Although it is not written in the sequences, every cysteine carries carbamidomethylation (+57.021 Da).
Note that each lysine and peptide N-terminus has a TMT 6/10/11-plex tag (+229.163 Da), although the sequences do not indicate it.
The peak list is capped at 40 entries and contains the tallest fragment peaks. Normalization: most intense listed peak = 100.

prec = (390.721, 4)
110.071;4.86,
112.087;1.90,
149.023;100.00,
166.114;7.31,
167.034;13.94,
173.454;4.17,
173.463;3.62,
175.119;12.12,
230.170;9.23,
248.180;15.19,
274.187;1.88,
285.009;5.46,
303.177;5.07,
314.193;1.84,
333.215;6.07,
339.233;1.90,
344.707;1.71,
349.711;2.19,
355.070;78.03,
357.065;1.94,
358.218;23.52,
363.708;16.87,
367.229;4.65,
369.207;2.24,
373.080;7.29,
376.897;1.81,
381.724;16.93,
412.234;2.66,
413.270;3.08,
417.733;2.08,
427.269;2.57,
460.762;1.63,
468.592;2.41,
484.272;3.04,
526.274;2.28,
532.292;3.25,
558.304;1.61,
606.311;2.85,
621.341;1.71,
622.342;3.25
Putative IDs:
1) DRPQPPPPDRR: confident, 99%
Modified residues: only the fixed ones
Chemical formula: C64[13C]4H111N22[15N]O19
Share of listed intensity explained: 17%
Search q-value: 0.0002
Protein's organism: Homo sapiens
Neutral mass: 1558.855 Da
Annotated peaks: 112.09 -> imm(R-NH3); 166.11 -> y(2)++; 175.12 -> y(1); 230.17 -> tag ion; 314.19 -> y(2)-NH3; 363.71 -> b(4)++; 369.21 -> y(6)++; 412.23 -> b(5)++; 417.73 -> y(7)++; 460.76 -> b(6)++; 484.27 -> b(2)-NH3; 526.27 -> y(4)-NH3; 622.34 -> y(5)-H2O

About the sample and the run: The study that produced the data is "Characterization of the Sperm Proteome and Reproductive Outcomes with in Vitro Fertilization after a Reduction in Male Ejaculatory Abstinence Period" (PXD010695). Sample: Homo sapiens. Conditions of this sample: material: sperm from semen; clinical group: normal. Proteolytic enzyme: trypsin. Instrument = Orbitrap Fusion; fragmentation = HCD.